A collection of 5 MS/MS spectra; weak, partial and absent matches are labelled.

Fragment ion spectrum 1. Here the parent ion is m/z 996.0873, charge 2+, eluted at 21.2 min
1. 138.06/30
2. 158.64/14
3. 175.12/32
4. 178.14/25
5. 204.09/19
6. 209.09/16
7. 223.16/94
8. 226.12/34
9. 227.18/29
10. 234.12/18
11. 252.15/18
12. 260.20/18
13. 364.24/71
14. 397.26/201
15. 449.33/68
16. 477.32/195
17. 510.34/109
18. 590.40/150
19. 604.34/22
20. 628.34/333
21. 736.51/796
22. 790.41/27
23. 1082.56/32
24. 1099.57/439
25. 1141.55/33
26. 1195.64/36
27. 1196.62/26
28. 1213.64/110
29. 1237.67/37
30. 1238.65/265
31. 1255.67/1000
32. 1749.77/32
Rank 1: KLDLWM(ox)LPEILIIHLK - 45%
Fragment annotation: {"int(IL)": 227.18, "y2": 260.20, "int(IIH)": 364.24, "y3": 397.26, "int(LIIH)": 477.32, "y4": 510.34, "b10(2+)": 628.34, "y6": 736.51, "b10-H2O": 1237.67, "b10-NH3": 1238.65, "b10": 1255.67}

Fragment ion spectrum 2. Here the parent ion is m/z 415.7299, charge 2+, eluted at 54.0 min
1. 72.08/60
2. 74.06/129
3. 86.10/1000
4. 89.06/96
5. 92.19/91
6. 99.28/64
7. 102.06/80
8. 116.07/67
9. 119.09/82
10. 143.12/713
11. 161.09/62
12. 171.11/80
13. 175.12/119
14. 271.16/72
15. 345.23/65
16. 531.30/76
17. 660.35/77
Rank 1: GLEWIGR - 70%
Fragment annotation: {"L/I immonium": 86.10, "E immonium": 102.06, "a2": 143.12, "b2": 171.11, "y1": 175.12, "y3": 345.23, "y4": 531.30, "y5": 660.35}

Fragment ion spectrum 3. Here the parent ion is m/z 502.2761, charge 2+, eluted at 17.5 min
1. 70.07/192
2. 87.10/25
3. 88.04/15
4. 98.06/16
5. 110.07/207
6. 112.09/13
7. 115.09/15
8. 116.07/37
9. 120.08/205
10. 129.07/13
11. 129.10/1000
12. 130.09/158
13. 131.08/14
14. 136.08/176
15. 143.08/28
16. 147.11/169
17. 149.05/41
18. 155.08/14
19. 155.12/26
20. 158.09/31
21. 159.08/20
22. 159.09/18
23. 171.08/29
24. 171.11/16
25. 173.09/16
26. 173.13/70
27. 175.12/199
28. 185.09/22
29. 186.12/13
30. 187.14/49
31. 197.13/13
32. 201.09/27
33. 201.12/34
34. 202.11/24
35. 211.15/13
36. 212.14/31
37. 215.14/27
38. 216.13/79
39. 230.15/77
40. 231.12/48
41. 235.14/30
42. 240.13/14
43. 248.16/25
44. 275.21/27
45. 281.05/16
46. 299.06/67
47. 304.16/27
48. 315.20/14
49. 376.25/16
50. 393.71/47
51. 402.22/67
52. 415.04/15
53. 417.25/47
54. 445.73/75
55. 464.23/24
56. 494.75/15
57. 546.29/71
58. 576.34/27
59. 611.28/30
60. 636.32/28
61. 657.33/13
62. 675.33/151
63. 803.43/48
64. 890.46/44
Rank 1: LSKEEIER - 98%
Fragment annotation: {"R-NH3 immonium": 112.09, "y1-NH3": 158.09, "a2": 173.13, "y1": 175.12, "b2": 201.12, "y2": 304.16, "y6-NH3(2+)": 393.71, "y6(2+)": 402.22, "y3": 417.25, "y7(2+)": 445.73, "y4": 546.29, "y5-H2O": 657.33, "y5": 675.33, "y6": 803.43, "y7": 890.46}

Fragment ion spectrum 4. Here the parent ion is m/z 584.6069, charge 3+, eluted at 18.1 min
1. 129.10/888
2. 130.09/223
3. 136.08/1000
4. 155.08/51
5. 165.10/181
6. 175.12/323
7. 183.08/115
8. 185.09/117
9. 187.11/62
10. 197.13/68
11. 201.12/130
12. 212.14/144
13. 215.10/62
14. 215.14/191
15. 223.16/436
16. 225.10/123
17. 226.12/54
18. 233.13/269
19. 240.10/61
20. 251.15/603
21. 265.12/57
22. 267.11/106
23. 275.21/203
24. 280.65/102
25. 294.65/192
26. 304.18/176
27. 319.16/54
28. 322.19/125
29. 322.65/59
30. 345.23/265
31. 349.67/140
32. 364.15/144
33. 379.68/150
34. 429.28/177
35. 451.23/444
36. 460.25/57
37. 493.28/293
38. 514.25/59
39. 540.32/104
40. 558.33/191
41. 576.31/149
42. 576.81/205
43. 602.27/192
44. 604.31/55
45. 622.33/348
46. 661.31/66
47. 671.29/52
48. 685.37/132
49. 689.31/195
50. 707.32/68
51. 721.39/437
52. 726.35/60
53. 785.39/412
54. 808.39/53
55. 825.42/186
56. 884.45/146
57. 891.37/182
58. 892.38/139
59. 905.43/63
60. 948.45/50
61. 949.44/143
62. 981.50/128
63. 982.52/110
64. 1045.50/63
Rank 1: no peptide assigned

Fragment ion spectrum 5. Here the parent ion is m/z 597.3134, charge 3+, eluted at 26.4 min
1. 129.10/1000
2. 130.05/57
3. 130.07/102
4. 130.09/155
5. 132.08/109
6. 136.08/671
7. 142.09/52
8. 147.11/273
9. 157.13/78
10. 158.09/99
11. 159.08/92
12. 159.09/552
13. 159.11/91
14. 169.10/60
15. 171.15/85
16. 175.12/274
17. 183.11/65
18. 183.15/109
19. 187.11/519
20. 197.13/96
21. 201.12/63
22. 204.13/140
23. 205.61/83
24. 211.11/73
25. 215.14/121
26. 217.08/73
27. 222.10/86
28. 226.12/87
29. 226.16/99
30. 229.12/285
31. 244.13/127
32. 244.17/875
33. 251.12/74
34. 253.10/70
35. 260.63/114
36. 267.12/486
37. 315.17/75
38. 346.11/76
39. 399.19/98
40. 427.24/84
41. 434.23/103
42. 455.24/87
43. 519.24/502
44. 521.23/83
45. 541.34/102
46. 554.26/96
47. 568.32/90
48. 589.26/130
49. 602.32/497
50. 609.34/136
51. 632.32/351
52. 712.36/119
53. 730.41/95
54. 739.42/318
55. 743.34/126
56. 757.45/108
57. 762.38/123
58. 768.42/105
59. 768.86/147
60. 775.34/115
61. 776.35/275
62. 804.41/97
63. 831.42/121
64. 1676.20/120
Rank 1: no confident match

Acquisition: Sample: Homo sapiens. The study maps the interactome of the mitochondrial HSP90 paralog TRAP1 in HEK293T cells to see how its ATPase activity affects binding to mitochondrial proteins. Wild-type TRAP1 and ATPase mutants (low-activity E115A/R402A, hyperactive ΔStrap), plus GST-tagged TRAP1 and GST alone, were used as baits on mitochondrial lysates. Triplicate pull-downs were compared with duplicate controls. Sample conditions: strain: HEK293T; material: mitochondrial lysate pull-down; treatment: bait: TRAP1 E115A/R402A (low ATPase). Proteolysis was carried out with trypsin. Run on Q Exactive, fragmented with HCD.